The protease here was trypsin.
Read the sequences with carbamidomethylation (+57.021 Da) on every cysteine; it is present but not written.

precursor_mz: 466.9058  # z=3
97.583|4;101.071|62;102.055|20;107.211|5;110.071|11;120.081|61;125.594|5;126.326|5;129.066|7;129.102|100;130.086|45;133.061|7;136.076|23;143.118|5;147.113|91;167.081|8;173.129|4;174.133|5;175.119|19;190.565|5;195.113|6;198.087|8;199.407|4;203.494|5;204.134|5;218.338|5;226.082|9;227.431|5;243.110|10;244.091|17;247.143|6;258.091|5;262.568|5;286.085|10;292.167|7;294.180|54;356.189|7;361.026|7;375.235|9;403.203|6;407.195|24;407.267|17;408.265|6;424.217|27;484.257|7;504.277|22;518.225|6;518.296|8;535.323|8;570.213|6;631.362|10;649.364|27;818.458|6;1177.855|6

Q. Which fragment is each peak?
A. 101.071 is imm. Q, 120.081 is imm. F, 129.102 is y1-H2O, 130.086 is y1-NH3, 136.076 is imm. Y, 147.113 is y1, 204.134 is y3++, 243.110 is internal QN, 244.091 is internal DQ, 292.167 is b2, 294.180 is y2, 407.195 is b3, 407.267 is y3, 424.217 is y7-NH3++, 518.225 is b4-NH3, 518.296 is y4-NH3, 535.323 is y4, 649.364 is y5

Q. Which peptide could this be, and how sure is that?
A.
  KYDQSQNQLFK, probability 99%

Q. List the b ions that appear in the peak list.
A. b2 and b3.

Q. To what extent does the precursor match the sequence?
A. Calculation gives m/z 466.9053, hence an error of +1.2 ppm.

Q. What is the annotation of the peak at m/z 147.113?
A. Identity of m/z 147.113: y1 - the last residue (K), charge 1+.

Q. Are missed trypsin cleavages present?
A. 1: after K1.